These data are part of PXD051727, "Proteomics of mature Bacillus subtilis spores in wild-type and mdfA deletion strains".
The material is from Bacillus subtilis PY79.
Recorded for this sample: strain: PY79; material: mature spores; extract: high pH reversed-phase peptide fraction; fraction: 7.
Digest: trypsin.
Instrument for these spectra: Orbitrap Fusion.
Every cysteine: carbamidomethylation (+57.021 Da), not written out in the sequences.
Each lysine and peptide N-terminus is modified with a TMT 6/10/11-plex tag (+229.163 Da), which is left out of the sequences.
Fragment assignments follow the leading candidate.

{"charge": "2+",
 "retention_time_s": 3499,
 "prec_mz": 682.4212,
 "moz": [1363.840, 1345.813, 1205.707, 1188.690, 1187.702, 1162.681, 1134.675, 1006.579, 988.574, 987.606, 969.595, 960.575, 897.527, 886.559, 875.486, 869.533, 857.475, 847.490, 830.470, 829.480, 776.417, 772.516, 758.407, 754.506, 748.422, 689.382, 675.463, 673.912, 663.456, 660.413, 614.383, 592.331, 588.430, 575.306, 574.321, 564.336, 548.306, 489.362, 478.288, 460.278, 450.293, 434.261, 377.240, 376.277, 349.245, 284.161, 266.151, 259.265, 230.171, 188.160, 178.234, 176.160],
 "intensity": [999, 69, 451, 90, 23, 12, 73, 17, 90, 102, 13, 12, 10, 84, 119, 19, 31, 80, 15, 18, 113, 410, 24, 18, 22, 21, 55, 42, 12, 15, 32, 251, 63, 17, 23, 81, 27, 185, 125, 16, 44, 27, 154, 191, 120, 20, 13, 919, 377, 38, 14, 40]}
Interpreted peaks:
mz,ion
230.171,cleaved tag
266.151,PSV-H2O internal
284.161,PSV internal
349.245,a1+
376.277,y1+
377.240,b1+
450.293,a2+
460.278,b2-H2O+
478.288,b2+
489.362,y2+
564.336,a3+
574.321,b3-H2O+
575.306,b3-NH3+
588.430,y3+
592.331,b3+
673.912,p-NH3++
675.463,y4+
689.382,b4+
748.422,a5+
754.506,y5-H2O+
758.407,b5-H2O+
772.516,y5+
776.417,b5+
847.490,a6+
857.475,b6-H2O+
869.533,y6-NH3+
875.486,b6+
886.559,y6+
960.575,a7+
969.595,y7-H2O+
987.606,y7+
988.574,b7+
1363.840,p+
Best hit: FTNPSVLK
Match confidence: 0.99
PTMs: only the fixed ones | Molecular formula: C58[13C]8H108N12[15N]2O16 | Calculated monoisotopic mass: 1362.8277 Da | Precursor mass error: +0.1 ppm | Matched intensity: 67% | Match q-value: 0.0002 | Measured neutral mass: 1362.828 Da | Residues the ladder does not order: none